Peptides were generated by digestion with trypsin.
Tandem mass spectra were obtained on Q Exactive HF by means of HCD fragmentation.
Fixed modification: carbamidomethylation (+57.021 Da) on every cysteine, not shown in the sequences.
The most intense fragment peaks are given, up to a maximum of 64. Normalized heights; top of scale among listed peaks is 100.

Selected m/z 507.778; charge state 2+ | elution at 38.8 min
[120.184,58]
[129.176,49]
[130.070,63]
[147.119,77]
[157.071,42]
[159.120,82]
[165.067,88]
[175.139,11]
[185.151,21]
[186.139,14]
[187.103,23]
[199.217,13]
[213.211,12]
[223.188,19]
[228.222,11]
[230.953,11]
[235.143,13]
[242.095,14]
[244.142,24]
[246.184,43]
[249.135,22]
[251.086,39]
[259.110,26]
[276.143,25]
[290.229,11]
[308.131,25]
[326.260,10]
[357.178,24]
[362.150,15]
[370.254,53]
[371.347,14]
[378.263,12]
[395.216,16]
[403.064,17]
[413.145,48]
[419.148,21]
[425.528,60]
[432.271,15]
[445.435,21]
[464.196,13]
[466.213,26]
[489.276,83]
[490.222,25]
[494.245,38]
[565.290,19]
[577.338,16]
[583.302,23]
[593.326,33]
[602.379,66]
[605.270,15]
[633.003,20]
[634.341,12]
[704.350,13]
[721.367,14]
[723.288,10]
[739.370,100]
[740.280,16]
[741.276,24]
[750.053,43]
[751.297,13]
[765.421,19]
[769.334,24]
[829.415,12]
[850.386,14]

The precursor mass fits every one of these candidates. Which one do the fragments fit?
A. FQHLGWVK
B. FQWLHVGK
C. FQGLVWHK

Answer: A, FQHLGWVK. Ion types: b and y; matched: 6 for A, 1 for B and 1 for C.

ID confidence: 0.99
Peak assignments: 147.119 [y1], 246.184 [y2], 432.271 [y3], 489.276 [y4], 602.379 [y5], 276.143 [b2], 583.302 [b5], 259.110 [b2-NH3], 565.290 [b5-H2O]